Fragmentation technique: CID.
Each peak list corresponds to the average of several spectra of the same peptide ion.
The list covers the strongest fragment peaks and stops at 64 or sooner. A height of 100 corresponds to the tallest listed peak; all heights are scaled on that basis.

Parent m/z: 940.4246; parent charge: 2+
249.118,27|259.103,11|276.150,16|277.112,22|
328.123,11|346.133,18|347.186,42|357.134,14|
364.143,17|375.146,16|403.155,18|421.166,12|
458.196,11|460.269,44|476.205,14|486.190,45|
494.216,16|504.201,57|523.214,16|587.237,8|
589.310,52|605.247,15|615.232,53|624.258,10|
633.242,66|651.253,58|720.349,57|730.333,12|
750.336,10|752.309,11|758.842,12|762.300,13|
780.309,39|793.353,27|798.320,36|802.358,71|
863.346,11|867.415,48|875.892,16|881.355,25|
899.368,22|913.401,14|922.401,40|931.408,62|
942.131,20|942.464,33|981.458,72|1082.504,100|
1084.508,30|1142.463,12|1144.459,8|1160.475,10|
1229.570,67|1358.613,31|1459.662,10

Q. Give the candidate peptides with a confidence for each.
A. EFSGTEFTNFMELAEK (99%)

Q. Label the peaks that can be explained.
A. y2 = 276.15, y3 = 347.19, y4 = 460.27, y5 = 589.31, y6 = 720.35, y7 = 867.42, y8 = 981.46, y9 = 1082.50, y10 = 1229.57, y11 = 1358.61, y12 = 1459.66, y12²⁺ = 730.33, y13²⁺ = 758.84, y14²⁺ = 802.36, y15²⁺ = 875.89, b2 = 277.11, b3 = 364.14, b4 = 421.17, b6 = 651.25, b7 = 798.32, b8 = 899.37, b10 = 1160.48, y13-NH3²⁺ = 750.34, y14-H2O²⁺ = 793.35, b2-H2O = 259.10, b3-H2O = 346.13, b4-H2O = 403.16, b5-H2O = 504.20, b6-H2O = 633.24, b7-H2O = 780.31, b8-H2O = 881.36, b10-H2O = 1142.46, a2 = 249.12, precursor-H2O²⁺ = 931.41, int(SGTE) = 375.15

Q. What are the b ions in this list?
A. b2, b3, b4, b6, b7, b8 and b10.

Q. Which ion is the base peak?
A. The ion at m/z 1082.504 is y9, corresponding to the last 9 residues (TNFMELAEK), charge 1+.

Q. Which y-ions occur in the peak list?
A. y2, y3, y4, y5, y6, y7, y8, y9, y10, y11, y12, y13, y14 and y15.

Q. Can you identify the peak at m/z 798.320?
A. It is b7 at m/z 798.320: the first 7 residues (EFSGTEF), charge 1+.